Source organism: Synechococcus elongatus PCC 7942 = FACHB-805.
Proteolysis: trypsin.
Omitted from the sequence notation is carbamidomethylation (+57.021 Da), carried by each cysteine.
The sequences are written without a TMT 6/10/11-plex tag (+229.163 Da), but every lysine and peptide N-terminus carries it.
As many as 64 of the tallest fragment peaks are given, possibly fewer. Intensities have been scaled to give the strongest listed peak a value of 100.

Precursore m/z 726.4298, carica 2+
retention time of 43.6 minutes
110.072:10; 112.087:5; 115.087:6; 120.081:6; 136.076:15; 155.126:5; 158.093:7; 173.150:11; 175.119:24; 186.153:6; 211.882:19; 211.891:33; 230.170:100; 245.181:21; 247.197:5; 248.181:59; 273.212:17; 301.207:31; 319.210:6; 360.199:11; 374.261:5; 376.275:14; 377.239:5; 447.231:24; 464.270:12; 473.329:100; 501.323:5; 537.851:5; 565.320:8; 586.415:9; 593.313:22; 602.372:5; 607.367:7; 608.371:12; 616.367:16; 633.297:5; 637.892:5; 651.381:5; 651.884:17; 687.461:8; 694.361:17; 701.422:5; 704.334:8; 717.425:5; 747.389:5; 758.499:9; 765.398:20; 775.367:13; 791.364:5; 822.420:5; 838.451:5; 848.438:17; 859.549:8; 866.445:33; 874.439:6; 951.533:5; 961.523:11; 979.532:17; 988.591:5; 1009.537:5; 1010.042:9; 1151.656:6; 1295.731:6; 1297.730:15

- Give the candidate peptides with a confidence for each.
  AYETATLPK 0.99

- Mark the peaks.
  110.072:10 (unknown); 112.087:5 (unknown); 115.087:6 (unknown); 120.081:6 (unknown); 136.076:15 (immonium Y); 155.126:5 (unknown); 158.093:7 (unknown); 173.150:11 (unknown); 175.119:24 (unknown); 186.153:6 (unknown); 211.882:19 (unknown); 211.891:33 (unknown); 230.170:100 (tag ion); 245.181:21 (unknown); 247.197:5 (unknown); 248.181:59 (unknown); 273.212:17 (a1); 301.207:31 (b1); 319.210:6 (unknown); 360.199:11 (unknown); 374.261:5 (unknown); 376.275:14 (y1); 377.239:5 (unknown); 447.231:24 (unknown); 464.270:12 (b2); 473.329:100 (y2); 501.323:5 (unknown); 537.851:5 (unknown); 565.320:8 (a3); 586.415:9 (y3); 593.313:22 (b3); 602.372:5 (unknown); 607.367:7 (unknown); 608.371:12 (unknown); 616.367:16 (unknown); 633.297:5 (unknown); 637.892:5 (unknown); 651.381:5 (unknown); 651.884:17 (unknown); 687.461:8 (y4); 694.361:17 (b4); 701.422:5 (unknown); 704.334:8 (unknown); 717.425:5 (p-H2O²⁺); 747.389:5 (b5-H2O); 758.499:9 (y5); 765.398:20 (b5); 775.367:13 (unknown); 791.364:5 (unknown); 822.420:5 (unknown); 838.451:5 (a6); 848.438:17 (b6-H2O); 859.549:8 (y6); 866.445:33 (b6); 874.439:6 (unknown); 951.533:5 (a7); 961.523:11 (b7-H2O); 979.532:17 (b7); 988.591:5 (y7); 1009.537:5 (unknown); 1010.042:9 (unknown); 1151.656:6 (y8); 1295.731:6 (unknown); 1297.730:15 (unknown)

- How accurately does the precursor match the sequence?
  With a calculated m/z of 726.4291, the error comes to +0.9 ppm.

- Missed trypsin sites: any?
  It has none.

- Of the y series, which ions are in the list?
  y1, y2, y3, y4, y5, y6, y7 and y8.